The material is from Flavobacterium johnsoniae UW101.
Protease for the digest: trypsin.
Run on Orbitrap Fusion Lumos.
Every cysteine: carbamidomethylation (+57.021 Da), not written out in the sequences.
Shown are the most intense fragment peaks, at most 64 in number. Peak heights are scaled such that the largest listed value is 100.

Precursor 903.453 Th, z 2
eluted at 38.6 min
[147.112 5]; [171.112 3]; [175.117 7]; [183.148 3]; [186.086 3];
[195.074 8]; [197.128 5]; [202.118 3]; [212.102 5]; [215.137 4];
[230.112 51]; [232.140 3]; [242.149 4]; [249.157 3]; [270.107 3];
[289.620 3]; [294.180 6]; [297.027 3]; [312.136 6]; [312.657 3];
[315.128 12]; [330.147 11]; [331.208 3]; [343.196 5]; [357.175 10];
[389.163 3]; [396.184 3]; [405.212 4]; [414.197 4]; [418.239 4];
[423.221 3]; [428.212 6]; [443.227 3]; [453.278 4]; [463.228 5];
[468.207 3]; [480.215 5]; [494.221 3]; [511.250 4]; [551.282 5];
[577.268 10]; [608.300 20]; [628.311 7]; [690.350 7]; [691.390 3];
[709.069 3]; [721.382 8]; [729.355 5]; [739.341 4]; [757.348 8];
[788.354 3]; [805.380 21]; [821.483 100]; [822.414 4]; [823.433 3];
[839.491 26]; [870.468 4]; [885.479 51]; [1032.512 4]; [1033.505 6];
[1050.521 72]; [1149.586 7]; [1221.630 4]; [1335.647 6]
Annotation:
1050.521	y9
230.112	b2
608.300	y5
315.128	int(QDA)
330.147	int(PMT)
357.175	int(LQD)
721.382	y6
628.311	int(PMTLGQ)
1149.586	y10
312.136	int(PMT-18)
1335.647	y12
428.212	int(LQDA)
294.180	y2
1033.505	y9-17
343.196	b3
212.102	b2-18
551.282	y4
147.112	y1
405.212	y3-18
1032.512	y9-18
414.197	int(QDAV)
423.221	y3
202.118	a2
443.227	int(PMTL)
Match: TQLQDAVPMTLGQEFK, probability 99%
Intensity explained: 44%
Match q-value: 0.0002
Protein: Aspartate ammonia-lyase (Fjoh_3403, A5FEE7)
Residues: 188-203
Observed mass: 1804.891 Da
Order not fixed by the main ion series: T1-Q2, D5-A6, P8-T10